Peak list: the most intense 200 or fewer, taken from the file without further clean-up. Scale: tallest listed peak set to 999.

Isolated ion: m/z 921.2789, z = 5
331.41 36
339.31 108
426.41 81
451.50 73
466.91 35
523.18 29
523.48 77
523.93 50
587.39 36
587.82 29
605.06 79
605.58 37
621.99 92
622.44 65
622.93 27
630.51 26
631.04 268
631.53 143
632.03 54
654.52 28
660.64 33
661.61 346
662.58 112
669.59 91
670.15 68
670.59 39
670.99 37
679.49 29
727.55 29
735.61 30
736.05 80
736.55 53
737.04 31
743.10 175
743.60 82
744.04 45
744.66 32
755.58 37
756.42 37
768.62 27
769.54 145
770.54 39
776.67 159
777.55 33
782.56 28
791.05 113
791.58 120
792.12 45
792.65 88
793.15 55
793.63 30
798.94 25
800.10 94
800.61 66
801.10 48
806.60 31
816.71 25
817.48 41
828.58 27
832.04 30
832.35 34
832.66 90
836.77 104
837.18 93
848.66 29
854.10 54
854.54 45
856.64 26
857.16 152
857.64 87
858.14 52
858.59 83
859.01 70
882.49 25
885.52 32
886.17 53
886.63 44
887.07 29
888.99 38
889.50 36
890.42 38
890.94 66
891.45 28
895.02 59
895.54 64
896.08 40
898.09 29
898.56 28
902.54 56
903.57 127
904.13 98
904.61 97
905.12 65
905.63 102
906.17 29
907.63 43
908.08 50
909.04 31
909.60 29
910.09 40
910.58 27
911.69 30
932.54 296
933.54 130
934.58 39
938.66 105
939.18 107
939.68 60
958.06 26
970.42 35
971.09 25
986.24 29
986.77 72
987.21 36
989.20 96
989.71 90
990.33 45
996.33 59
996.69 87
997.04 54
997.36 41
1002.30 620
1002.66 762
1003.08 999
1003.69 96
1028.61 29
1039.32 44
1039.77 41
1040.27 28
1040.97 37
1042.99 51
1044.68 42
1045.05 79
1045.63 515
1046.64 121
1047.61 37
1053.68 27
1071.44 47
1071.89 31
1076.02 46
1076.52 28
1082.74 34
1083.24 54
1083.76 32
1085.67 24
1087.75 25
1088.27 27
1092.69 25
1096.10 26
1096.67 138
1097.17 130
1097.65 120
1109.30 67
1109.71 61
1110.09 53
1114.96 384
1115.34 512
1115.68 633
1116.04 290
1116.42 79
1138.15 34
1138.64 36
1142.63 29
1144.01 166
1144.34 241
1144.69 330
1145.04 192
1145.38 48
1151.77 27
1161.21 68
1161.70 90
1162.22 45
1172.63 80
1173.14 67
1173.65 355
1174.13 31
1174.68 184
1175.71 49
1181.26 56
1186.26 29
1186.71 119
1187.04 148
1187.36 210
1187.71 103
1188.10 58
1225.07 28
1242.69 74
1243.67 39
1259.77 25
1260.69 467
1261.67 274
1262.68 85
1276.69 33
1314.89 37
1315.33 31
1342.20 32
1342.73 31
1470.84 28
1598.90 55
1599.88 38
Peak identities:
y1+ 451.50
y3+ 661.61
y4+ 776.67
y6++ 669.59
y7++ 743.10
y9++ 857.16
y10++ 938.66
y11++ 989.20
y13++ 1096.67
y20+++ 1002.66
y23+++ 1115.34
y24+++ 1144.34
y25+++ 1187.04
b3+ 654.52
b4+ 769.54
b5+ 932.54
b6+ 1045.63
b7+ 1173.65
b8+ 1260.69
b8++ 631.04
b10+ 1470.84
b11+ 1598.90
y3+ isotope 662.58
b4+ isotope 770.54
y4+ isotope 777.55
b5+ isotope 933.54
b6+ isotope 1046.64
b8+ isotope 1261.67
b11+ isotope 1599.88
Peptide call: (itraq8)-GYEDYLQSPLQPLMDNLESQTYEVFEK(itraq8)DPIK(itraq8)
Estimated confidence: 99%
Modified residues: an iTRAQ 8-plex tag on the N-terminus, an iTRAQ 8-plex tag on K27 and an iTRAQ 8-plex tag on K31; Formula: C187[13C]21H321N46[15N]3O65S; Precursor error: -1.6 ppm; Observed mass: 4601.358 Da; Order not shown by the fragments: G1-E3, P9-L10, P12-E18, S19-Q20, E23-V24, E26-K27, P29-I30

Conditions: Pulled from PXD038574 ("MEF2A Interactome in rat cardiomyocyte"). Organism: Rattus norvegicus. Sample conditions: strain: Sprague Dawley; material: primary neonatal cardiomyocytes; treatment: anti-Flag immunoprecipitation; medium: DMEM/F12 with 10% fetal bovine serum; mixed conditions: 3 Flag-MEF2A transfected and 3 non-transfected control IPs. Enzyme used for proteolysis: trypsin. Note that the data were acquired on Orbitrap Fusion with CID fragmentation. Expect fragment mass errors of up to 0.5 m/z.